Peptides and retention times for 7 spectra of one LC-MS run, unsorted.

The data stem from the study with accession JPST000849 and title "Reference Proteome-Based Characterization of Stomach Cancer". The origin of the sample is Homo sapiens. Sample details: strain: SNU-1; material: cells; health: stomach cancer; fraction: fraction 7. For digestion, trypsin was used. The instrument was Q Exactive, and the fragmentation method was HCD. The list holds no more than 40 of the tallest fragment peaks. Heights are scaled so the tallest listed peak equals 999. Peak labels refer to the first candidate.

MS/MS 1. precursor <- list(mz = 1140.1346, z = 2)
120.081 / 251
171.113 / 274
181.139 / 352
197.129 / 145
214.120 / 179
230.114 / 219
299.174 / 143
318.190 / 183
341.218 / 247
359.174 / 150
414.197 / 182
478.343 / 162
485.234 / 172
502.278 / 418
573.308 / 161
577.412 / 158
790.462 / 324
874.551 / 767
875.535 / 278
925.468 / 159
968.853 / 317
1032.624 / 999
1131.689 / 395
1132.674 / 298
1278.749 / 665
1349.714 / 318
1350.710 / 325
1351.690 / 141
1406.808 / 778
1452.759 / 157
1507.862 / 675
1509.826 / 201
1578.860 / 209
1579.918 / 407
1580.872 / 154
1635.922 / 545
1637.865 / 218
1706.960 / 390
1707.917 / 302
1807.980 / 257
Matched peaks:
y1 +R[Label:13C(6)]: 181.14
y4 +ALI: 478.34
y5 +V: 577.41
y8 +PAE: 874.55
y10 +GT: 1032.62
y11 +V: 1131.69
y12 +F: 1278.75
y14 +GA: 1406.81
y15 +T: 1507.86
y17 +GA: 1635.92
y18 +A: 1706.96
y19 +T: 1807.98
b2 +AV: 171.11
b4 +IG: 341.22
b6 +MT: 573.31
int(TAG): 230.11
Imm-F: 120.08
Assignment: AVIGMTAGATGAFVGTPAEVALIR[Label:13C(6)] - very strong
tR = 98.3 min

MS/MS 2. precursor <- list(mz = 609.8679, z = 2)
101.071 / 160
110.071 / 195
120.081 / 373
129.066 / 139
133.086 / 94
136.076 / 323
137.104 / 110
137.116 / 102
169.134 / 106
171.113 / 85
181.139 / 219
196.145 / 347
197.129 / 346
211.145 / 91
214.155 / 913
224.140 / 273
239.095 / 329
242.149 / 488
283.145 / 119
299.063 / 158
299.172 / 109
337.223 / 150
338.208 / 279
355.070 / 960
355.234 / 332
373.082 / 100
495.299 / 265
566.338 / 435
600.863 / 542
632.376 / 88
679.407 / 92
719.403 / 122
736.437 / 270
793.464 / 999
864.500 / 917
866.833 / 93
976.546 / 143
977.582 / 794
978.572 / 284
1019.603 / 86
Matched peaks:
y1 +R[Label:13C(6)]: 181.14
y5: 495.30
y6 +A: 566.34
y8 +GI: 736.44
y9 +G: 793.46
y10 +A: 864.50
y11 +L: 977.58
b2 +QL: 242.15
b3 +L: 355.23
b2-H2O: 224.14
b3-H2O: 337.22
b3-NH3: 338.21
a1: 101.07
a2: 214.16
parent-H2O(2+): 600.86
int(AG): 129.07
int(GI): 171.11
int(LAGG): 299.17
Assignment: QLLAGGIAGAVSR[Label:13C(6)] - very strong
tR = 66.8 min

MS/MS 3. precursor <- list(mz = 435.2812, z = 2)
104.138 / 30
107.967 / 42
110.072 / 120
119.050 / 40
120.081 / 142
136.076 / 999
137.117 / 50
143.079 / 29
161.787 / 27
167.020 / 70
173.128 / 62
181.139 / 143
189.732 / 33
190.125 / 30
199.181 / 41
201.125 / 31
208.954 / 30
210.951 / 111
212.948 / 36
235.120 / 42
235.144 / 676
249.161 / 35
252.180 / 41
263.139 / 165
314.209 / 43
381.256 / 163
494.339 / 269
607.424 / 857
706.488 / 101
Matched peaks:
y1 +R[Label:13C(6)]: 181.14
y3 +SI: 381.26
y4 +L: 494.34
y5 +L: 607.42
y6 +V: 706.49
b2 +YV: 263.14
a2: 235.14
int(LS-CO): 173.13
int(LS): 201.13
int(LLS): 314.21
Imm-Y: 136.08
Assignment: YVLLSIR[Label:13C(6)] - very strong
tR = 73.3 min

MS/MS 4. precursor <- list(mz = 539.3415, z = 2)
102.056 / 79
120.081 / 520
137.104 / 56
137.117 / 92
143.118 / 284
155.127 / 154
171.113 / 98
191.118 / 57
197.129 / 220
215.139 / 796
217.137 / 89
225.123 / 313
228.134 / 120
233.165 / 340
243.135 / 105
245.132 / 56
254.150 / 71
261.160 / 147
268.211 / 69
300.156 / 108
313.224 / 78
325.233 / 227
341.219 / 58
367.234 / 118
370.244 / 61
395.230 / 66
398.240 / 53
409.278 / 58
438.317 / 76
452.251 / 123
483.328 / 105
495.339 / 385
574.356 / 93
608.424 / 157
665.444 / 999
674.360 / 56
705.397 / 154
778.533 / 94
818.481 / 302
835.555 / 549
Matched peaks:
y1 +K[Label:13C(6)15N(2)]: 155.13
y2 +L: 268.21
y3 +G: 325.23
y4 +L: 438.32
y5 +G: 495.34
y6 +L: 608.42
y7 +G: 665.44
y8 +L: 778.53
y9 +G: 835.56
b2 +EL: 243.14
b3 +G: 300.16
y1-H2O: 137.12
b2-H2O: 225.12
b4-H2O: 395.23
b5-H2O: 452.25
a1: 102.06
a2: 215.14
int(LG-CO): 143.12
int(LG): 171.11
int(GLG): 228.13
int(LGLG): 341.22
Assignment: ELGLGLGLGLK[Label:13C(6)15N(2)] - very strong
tR = 89.9 min

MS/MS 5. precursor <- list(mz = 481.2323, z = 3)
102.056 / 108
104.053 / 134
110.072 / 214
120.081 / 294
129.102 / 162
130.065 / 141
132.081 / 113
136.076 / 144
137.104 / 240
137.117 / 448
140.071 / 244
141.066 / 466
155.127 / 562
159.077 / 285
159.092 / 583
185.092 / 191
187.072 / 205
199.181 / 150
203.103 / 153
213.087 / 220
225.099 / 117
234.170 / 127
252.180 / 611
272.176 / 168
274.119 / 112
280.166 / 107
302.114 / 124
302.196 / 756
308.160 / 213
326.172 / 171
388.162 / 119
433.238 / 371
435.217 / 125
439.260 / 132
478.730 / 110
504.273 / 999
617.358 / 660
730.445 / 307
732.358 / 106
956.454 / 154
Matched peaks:
y1 +K[Label:13C(6)15N(2)]: 155.13
y2 +P: 252.18
y5 +YWM: 732.36
y6(2+) +H: 435.22
y7 +S: 956.45
y7(2+): 478.73
b2 +AD: 187.07
y1-H2O: 137.12
y2-H2O: 234.17
a2: 159.08
int(SHY): 388.16
Imm-M: 104.05
Imm-H: 110.07
Imm-Y: 136.08
Imm-W: 159.09
Assignment: ADWLSHYWMPK[Label:13C(6)15N(2)] - very strong
tR = 90.0 min

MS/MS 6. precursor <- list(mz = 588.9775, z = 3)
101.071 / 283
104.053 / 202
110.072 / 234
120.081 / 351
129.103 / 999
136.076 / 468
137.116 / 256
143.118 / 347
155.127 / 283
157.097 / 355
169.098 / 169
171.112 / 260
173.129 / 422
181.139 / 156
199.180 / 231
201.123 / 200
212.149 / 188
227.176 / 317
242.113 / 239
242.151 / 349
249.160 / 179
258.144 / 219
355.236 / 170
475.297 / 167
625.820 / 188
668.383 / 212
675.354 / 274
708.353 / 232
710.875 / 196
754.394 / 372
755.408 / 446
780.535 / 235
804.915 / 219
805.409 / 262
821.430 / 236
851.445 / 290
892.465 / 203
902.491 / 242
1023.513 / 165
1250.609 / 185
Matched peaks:
y1 +K[Label:13C(6)15N(2)]: 155.13
y2 +G: 212.15
y6: 668.38
y7 +S: 755.41
y8 +H: 892.47
y9 +M: 1023.51
y11(2+) +NI: 625.82
y12(2+) +V: 675.35
y13(2+) +A: 710.88
y14(2+) +S: 754.39
y15(2+) +T: 804.92
b2 +GV: 157.10
b3 +T: 258.14
y1-H2O: 137.12
a2: 129.10
int(AV-CO): 143.12
int(AV): 171.11
int(VT-CO): 173.13
int(VT): 201.12
int(LQ): 242.15
Imm-Q: 101.07
Imm-M: 104.05
Imm-H: 110.07
y15(2+) 13C: 805.41
Assignment: GVTSAVNIMHSSLQQGK[Label:13C(6)15N(2)] - very strong
tR = 64.6 min

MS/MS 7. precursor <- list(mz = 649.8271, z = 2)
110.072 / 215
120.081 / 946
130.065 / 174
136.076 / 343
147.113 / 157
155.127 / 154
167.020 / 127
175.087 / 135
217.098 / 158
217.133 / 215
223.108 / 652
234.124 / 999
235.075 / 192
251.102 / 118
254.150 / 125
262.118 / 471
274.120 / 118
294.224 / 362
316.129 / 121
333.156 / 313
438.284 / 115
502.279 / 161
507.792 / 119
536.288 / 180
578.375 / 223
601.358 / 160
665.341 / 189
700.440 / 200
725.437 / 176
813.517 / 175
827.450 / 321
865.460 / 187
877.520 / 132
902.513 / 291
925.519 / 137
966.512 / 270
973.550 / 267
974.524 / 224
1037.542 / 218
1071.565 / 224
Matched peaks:
y1 +K[Label:13C(6)15N(2)]: 155.13
y4 +SM[Oxidation]I: 502.28
y5 +Y: 665.34
y7 +SL: 865.46
y8 +T: 966.51
y9 +A: 1037.54
b2 +NF: 262.12
b3 +A: 333.16
y4-CH4SO: 438.28
y8-CH4SO: 902.51
y9-CH4SO: 973.55
b3-NH3: 316.13
a2: 234.12
int(YS-CO): 223.11
int(SM[Oxidation]): 235.08
int(YS): 251.10
Imm-F: 120.08
Imm-Y: 136.08
Assignment: NFATSLYSM[Oxidation]IK[Label:13C(6)15N(2)] - strong
tR = 87.7 min